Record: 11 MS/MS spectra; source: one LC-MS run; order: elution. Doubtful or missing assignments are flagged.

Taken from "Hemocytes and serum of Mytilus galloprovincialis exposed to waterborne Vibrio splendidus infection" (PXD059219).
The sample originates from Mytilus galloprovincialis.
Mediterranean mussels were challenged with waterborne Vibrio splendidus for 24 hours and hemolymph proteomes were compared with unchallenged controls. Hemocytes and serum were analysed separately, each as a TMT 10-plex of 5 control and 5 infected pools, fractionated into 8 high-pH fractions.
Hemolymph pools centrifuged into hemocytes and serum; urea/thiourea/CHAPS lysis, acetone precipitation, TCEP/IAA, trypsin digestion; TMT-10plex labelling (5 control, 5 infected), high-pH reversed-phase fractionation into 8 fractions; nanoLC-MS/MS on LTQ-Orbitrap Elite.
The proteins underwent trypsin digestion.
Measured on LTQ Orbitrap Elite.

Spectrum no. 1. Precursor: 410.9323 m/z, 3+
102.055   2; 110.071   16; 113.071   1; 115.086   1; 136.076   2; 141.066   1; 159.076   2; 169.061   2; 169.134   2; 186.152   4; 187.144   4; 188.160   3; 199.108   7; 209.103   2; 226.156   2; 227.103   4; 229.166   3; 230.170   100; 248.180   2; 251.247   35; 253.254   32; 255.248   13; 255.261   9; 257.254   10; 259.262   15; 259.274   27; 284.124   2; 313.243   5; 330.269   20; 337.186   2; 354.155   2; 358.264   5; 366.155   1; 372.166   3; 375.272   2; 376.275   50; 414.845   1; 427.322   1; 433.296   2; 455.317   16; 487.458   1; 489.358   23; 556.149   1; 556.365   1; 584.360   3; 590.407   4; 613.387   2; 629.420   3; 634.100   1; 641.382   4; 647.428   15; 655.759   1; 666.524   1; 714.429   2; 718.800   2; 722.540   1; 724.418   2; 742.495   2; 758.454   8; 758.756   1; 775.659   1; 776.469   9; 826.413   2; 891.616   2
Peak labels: y1 +K[+229.1629] (376.275); y2 +L (489.358); y3 +T (590.407); y4 +G (647.428); y5 +E (776.469); b2 +K[+229.1629]P (455.317); b3 +E (584.360); b4 +G (641.382); y1-H2O (358.264); y4-H2O (629.420); y5-H2O (758.454); b5-H2O (724.418); a1 (330.269); a2 (427.322); a3 (556.365); a4 (613.387); internal PEG (284.124); imm(E) (102.055); cleaved tag (230.170)
Peptide: K[+229.1629]PEGTLK[+229.1629]
Chance of being right: 0.90
Error: +0.1 ppm
Intensity explained: 54%
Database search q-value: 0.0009
Neutral mass: 1229.775 Da
Stretches of unproven order: K1-P2

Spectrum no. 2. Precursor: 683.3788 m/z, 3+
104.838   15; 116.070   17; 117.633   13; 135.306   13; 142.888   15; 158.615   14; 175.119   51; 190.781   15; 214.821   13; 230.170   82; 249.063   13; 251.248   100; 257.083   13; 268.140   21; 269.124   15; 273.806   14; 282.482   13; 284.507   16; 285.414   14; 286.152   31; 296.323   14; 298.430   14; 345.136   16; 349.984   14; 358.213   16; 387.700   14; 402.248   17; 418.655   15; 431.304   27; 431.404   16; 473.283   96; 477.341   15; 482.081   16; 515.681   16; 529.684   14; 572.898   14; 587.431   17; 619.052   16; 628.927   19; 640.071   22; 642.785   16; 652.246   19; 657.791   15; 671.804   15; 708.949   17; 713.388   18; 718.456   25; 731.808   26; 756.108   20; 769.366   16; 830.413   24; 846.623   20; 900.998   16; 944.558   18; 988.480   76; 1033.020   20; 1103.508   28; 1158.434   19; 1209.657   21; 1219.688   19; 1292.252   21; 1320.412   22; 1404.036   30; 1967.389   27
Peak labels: y1 +R (175.119); y3 +VQ (402.248); y4 +A (473.283); y8 (830.413); y10 +GT (988.480); y11 +D (1103.508); b1 +[+229.1629]-K[+229.1629] (587.431); y2-NH3 (286.152); cleaved tag (230.170)
Peptide: [+229.1629]-K[+229.1629]TVSADGTGANDAVQR
Chance of being right: 0.90
Error: +4.0 ppm
Intensity explained: 29%
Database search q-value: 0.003
Neutral mass: 2047.115 Da
Stretches of unproven order: T2-A5, G7-T8, G9-D12, V14-Q15

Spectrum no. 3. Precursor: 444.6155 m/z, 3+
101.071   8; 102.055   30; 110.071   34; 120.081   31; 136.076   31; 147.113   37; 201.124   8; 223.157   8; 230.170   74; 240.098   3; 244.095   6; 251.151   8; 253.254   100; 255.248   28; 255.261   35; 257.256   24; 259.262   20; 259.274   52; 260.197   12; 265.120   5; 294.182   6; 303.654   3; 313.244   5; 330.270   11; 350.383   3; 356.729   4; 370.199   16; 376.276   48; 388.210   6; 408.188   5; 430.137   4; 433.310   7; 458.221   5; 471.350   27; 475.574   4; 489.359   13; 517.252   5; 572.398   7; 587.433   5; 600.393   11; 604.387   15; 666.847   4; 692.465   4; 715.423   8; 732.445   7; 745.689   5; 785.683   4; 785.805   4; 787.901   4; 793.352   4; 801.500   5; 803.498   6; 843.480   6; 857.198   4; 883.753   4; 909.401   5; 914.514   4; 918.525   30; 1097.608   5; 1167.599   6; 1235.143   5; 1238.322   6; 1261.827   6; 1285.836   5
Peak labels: y1 +K[+229.1629] (376.276); y2 +L (489.359); y3 +D (604.387); y4 +Q (732.445); b2 +K[+229.1629]L (471.350); b3 +E (600.393); b5 +QD (843.480); y3-NH3^2 (294.182); y4-NH3 (715.423); a1 (330.270); a3 (572.398); imm(Q) (101.071); imm(E) (102.055); cleaved tag (230.170)
Peptide: K[+229.1629]LEQDLK[+229.1629]
Chance of being right: 0.40
Runners-up: K[+229.1629]IEQDLK[+229.1629] (0.40)
Neutral mass: 1330.825 Da

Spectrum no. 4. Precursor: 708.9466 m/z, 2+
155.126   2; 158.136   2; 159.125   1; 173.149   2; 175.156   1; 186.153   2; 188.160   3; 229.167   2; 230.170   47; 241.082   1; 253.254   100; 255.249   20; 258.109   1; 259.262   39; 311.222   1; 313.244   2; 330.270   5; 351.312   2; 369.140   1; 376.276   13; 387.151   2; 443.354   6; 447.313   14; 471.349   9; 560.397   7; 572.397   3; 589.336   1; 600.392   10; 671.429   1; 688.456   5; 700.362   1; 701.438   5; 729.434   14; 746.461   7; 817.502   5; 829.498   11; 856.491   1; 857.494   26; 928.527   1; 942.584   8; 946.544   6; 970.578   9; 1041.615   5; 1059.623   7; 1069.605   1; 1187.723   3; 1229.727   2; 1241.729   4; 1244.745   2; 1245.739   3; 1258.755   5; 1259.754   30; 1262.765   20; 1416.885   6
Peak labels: y1 +K[+229.1629] (376.276); y2 +A (447.313); y3 +I (560.397); y4 +Q (688.456); y5 +E (817.502); y6 +E (946.544); y7 +L (1059.623); b2 +K[+229.1629]L (471.349); b3 +E (600.392); b4 +E (729.434); b5 +Q (857.494); b6 +I (970.578); b7 +A (1041.615); y4-NH3 (671.429); y6-H2O (928.527); a1 (330.270); a2 (443.354); a3 (572.397); a4 (701.438); a5 (829.498); a6 (942.584); p (1416.885); internal EEQ-H2O (369.140); internal EEQ (387.151); cleaved tag (230.170)
Peptide: K[+229.1629]LEEQIAK[+229.1629]
Chance of being right: 0.85
Runners-up: [+229.1629]-KLEEQIAK[+229.1629] (0.15)
Error: +2.3 ppm
Intensity explained: 46%
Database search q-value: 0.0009
Neutral mass: 1415.879 Da
Stretches of unproven order: none

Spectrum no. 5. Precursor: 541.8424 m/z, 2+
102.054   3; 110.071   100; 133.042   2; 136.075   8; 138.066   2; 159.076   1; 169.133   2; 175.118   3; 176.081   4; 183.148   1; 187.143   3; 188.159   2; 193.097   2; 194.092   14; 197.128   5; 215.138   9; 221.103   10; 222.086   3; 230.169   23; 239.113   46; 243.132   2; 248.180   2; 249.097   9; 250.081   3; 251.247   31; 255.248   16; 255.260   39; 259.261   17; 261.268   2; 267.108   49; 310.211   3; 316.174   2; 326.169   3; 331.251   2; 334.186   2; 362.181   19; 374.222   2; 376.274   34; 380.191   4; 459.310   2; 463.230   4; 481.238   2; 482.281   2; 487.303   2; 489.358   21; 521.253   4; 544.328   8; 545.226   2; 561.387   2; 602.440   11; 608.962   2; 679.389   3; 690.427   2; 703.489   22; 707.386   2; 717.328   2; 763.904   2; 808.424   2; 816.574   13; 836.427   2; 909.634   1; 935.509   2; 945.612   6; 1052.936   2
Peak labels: y1 +K[+229.1629] (376.274); y2 +L (489.358); y3 +L (602.440); y4 +T (703.489); y5 +I (816.574); y6 +E (945.612); b2 +HE (267.108); b3 +I (380.191); b4 +T (481.238); b2-H2O (249.097); b3-H2O (362.181); b4-H2O (463.230); a2 (239.113); internal IT-CO (187.143); internal IT-H2O (197.128); internal IT (215.138); internal EI (243.132); imm(E) (102.054); imm(H) (110.071); cleaved tag (230.169)
Peptide: HEITLLK[+229.1629]
Chance of being right: 0.99
Error: +0.4 ppm
Intensity explained: 64%
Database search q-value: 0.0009
Neutral mass: 1081.670 Da
Stretches of unproven order: none

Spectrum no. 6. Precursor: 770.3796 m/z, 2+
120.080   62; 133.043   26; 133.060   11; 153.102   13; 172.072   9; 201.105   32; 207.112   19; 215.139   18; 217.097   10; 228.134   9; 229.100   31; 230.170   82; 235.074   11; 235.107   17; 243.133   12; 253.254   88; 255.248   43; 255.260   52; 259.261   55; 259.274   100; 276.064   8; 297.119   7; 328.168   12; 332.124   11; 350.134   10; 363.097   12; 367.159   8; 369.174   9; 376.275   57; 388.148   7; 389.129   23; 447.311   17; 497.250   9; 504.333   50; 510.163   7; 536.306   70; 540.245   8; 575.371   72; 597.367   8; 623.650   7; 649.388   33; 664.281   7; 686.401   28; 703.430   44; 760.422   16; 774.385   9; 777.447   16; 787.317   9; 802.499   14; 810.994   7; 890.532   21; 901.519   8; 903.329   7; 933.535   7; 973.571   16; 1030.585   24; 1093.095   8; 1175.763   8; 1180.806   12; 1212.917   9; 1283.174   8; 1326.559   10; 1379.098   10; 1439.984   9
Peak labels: y1 +K[+229.1629] (376.275); y2 +A (447.311); y3 +G (504.333); y4 +A (575.371); y5 +Q (703.430); y6 +V (802.499); y7 +M (933.535); y8 +P (1030.585); b2 +FS (235.107); b3 +D (350.134); b4 +C[+57.0215] (510.163); y5-NH3 (686.401); b2-H2O (217.097); b3-H2O (332.124); a2 (207.112); internal PMV (328.168); internal SDC[+57.0215] (363.097); internal C[+57.0215]PM (389.129); imm(F) (120.080); imm(C(cam)) (133.043); cleaved tag (230.170)
Peptide: FSDC[+57.0215]PMVQAGAK[+229.1629]
Chance of being right: 0.99
Error: +1.4 ppm
Intensity explained: 41%
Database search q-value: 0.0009
Neutral mass: 1538.745 Da
Stretches of unproven order: F1-S2

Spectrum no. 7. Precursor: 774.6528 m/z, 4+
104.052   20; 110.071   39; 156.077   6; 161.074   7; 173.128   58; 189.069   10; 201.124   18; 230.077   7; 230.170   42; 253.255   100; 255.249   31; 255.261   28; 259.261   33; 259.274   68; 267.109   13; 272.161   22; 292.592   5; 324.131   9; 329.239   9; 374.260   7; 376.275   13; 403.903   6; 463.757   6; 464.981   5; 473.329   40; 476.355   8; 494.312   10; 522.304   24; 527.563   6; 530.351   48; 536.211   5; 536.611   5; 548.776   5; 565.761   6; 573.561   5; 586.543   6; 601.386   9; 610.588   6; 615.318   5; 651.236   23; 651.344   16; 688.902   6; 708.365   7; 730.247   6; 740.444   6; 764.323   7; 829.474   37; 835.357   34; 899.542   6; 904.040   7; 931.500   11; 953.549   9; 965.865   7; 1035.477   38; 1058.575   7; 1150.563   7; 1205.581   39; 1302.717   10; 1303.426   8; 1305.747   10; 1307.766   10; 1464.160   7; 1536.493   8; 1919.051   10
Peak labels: y1 +K[+229.1629] (376.275); y2 +P (473.329); y3 +G (530.351); y4 +A (601.386); y7 +GGN (829.474); b2 +SI (201.124); b3 +A (272.161); b5 +IH (522.304); b6 +E (651.344); b7 +G (708.365); b10 +PDD (1035.477); b12 +LG (1205.581); a2 (173.128); a5 (494.312); internal GGD (230.077); internal HEG (324.131); imm(M) (104.052); imm(H) (110.071); cleaved tag (230.170)
Peptide: SIAIHEGPDDLGM[+15.9949]GGDAGSLK[+229.1629]GGNAGPK[+229.1629]
Chance of being right: 0.90
Error: +2.0 ppm
Intensity explained: 46%
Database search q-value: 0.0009
Neutral mass: 3094.582 Da
Stretches of unproven order: S1-I2, I4-H5, P8-D10, L11-G12, M13-K21, G22-N24

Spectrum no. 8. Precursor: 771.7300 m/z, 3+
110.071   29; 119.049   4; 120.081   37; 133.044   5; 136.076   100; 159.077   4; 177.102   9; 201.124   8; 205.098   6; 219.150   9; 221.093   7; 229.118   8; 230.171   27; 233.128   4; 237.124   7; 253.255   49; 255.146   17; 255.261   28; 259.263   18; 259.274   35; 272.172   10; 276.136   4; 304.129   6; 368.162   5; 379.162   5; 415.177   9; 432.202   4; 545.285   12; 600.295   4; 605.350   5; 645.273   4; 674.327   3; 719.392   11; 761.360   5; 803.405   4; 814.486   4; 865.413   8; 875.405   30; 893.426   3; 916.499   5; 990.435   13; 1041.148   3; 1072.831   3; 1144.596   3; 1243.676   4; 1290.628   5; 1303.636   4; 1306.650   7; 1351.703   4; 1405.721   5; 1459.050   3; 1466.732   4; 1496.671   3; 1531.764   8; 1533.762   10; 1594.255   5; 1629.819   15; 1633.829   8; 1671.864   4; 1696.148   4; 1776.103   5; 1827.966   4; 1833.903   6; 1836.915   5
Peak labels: y2 +PR (272.172); y3 +C[+57.0215] (432.202); y4 +I (545.285); y5 +E (674.327); y6 +S (761.360); y7 +N (875.405); y8 +D (990.435); b2 +GT (159.077); b4 +YG (379.162); y2-NH3 (255.146); y3-NH3 (415.177); y12-NH3 (1671.864); b3-H2O (304.129); internal YGF (368.162); imm(F) (120.081); imm(C(cam)) (133.044); imm(Y) (136.076); cleaved tag (230.171)
Peptide: GTYGFVEVIK[+229.1629]DNSEIC[+57.0215]PR
Chance of being right: 0.99
Error: +0.3 ppm
Intensity explained: 43%
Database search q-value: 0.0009
Neutral mass: 2312.168 Da
Stretches of unproven order: G1-T2, Y3-G4, F5-K10, P17-R18

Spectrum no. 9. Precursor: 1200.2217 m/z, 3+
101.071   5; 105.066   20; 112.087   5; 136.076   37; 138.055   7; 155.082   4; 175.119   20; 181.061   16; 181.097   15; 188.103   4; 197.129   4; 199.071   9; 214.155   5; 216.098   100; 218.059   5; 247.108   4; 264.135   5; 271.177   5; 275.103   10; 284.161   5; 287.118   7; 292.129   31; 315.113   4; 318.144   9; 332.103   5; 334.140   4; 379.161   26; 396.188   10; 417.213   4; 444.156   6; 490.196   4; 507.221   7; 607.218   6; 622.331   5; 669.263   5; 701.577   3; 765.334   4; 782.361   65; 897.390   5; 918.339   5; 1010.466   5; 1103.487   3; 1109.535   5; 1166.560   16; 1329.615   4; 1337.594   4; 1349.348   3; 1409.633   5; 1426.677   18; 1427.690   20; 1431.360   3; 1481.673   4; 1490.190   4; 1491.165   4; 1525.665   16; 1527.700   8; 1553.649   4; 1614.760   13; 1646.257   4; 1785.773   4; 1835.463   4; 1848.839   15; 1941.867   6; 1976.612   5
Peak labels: y1 +R (175.119); y5 (622.331); y6 +C[+57.0215] (782.361); y7 +D (897.390); y8 +L (1010.466); y9 +V (1109.535); y10 +G (1166.560); y11 +Y (1329.615); y12 +P (1426.677); y14 +ST (1614.760); y16 +SF (1848.839); y26^2 (1490.190); b2 +SQ (216.098); b3 +Y (379.161); b4 +Q (507.221); y2-NH3 (271.177); y6-NH3 (765.334); y26-NH3^2 (1481.673); b2-NH3 (199.071); b4-NH3 (490.196); a2 (188.103); internal PG (155.082); internal PV (197.129); internal GC[+57.0215] (218.059); internal QY-CO (264.135); internal PVS (284.161); internal QY (292.129); internal PGC[+57.0215] (315.113); internal PYG (318.144); internal C[+57.0215]GN (332.103); internal PYGV (417.213); internal PGC[+57.0215]E (444.156); internal PGC[+57.0215]EY (607.218); imm(Q) (101.071); imm(R-NH3) (112.087); imm(Y) (136.076); y12+i (1427.690)
Peptide: SQYQIPGC[+57.0215]EYGDRPVSFSTPYGVLDC[+57.0215]GNYLR
Chance of being right: 0.99
Error: +3.9 ppm
Intensity explained: 73%
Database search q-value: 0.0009
Neutral mass: 3597.643 Da
Stretches of unproven order: S1-Q2, P6-V15, S16-F17, S18-T19, G27-L30

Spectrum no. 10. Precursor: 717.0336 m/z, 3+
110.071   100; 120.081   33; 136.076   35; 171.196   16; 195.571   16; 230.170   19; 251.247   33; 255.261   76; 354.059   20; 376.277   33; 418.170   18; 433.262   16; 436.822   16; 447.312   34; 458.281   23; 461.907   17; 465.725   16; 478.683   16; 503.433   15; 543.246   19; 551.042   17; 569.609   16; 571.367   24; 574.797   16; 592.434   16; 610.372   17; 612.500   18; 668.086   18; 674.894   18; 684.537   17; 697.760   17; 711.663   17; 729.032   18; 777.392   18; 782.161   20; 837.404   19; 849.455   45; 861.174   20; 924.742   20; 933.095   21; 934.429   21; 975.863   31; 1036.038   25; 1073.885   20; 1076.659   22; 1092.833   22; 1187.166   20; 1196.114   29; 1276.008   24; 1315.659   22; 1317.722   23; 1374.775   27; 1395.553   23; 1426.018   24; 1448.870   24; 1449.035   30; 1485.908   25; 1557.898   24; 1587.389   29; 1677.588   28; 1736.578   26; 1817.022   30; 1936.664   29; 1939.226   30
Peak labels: y1 +K[+229.1629] (376.277); y2 +A (447.312); y3 +Y (610.372); b2 +[+229.1629]-ID (458.281); b3 +L (571.367); b5 +YD (849.455); y12-H2O^2 (837.404); imm(F) (120.081); imm(Y) (136.076); cleaved tag (230.170)
Peptide: [+229.1629]-IDLYDFDN[+0.9840]NQAYAK[+229.1629]
Chance of being right: 0.30
Runners-up: [+229.1629]-IDLYDFDNN[+0.9840]QAYAK[+229.1629] (0.25); [+229.1629]-IDLYDFDNNQ[+0.9840]AYAK[+229.1629] (0.05)
Neutral mass: 2148.079 Da

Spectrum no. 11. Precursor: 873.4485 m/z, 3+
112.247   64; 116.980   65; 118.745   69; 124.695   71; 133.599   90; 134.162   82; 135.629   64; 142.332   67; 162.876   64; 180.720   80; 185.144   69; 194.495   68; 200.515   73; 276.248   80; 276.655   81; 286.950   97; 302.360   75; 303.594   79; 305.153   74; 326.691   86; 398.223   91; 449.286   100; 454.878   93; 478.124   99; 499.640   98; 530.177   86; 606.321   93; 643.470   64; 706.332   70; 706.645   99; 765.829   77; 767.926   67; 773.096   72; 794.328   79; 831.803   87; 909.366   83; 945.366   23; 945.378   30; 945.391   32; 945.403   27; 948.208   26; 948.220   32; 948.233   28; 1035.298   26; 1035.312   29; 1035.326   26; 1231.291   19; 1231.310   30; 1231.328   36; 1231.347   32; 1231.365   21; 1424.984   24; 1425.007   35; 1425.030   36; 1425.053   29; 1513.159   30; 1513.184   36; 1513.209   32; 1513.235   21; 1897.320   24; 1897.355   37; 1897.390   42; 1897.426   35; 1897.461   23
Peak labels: y7^2 (606.321); b4^2 (398.223)
Peptide: [+229.1629]-RFDFSVDFYRSWNEYK[+229.1629] isolated at M+1
Chance of being right: 0.50
Neutral mass: 2617.324 Da (M+1 peak)